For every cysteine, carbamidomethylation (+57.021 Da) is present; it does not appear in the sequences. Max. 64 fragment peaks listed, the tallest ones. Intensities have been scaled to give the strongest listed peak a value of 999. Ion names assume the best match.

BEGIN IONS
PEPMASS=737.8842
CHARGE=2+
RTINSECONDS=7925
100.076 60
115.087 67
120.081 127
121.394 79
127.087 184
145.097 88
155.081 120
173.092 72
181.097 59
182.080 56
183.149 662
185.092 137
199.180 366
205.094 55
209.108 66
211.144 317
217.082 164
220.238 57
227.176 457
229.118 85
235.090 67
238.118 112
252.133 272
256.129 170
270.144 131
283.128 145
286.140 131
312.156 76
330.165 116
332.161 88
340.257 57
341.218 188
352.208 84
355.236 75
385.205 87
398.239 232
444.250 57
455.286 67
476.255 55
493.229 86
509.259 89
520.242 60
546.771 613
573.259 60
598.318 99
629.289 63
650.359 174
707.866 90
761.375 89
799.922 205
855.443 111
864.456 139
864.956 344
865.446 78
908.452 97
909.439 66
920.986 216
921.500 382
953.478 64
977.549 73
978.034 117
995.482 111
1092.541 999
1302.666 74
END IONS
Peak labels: 341.218: y3 +PPK; 398.239: y4 +G; 598.318: y6 +AE; 761.375: y7 +Y; 908.452: y8 +F; 995.482: y9 +S; 1092.541: y10 +P; 546.771: y10++; 1302.666: y12 +PL; 173.092: b2 +AT; 270.144: b3 +P; 155.081: b2-H2O; 252.133: b3-H2O; 145.097: a2; 332.161: int(PSF); 120.081: imm F
Possible sequences: {"ATPLPSFYAEGPPK": "99%"}
PTMs: none
Formula: C70H103N15O20
Monoisotopic mass: 1473.7504 Da
Intensity explained: 34%
Cleavages seen: 9 of 13
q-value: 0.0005
Species: Physcomitrium patens
Precursor neutral mass: 1473.754 Da

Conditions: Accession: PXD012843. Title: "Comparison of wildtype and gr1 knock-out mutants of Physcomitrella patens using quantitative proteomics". The sample comes from Physcomitrium patens. The study asks how loss of the plastid/mitochondrial glutathione reductase GR1 affects the moss proteome and redox balance. Wild-type background (redox sensor line) and gr1 knockout protonema were metabolically labelled with 15N and mixed, under low light or after 1 h of high light, with one label swap per light condition. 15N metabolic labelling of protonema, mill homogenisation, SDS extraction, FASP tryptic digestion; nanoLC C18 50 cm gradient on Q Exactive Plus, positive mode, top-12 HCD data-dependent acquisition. Sample details: material: protonema; treatment: high light; time: 1 h; mixed genotypes: wild type background (plastid roGFP2 sensor line) and gr1 knockout. Digest: trypsin. The technique used to fragment the peptides was HCD.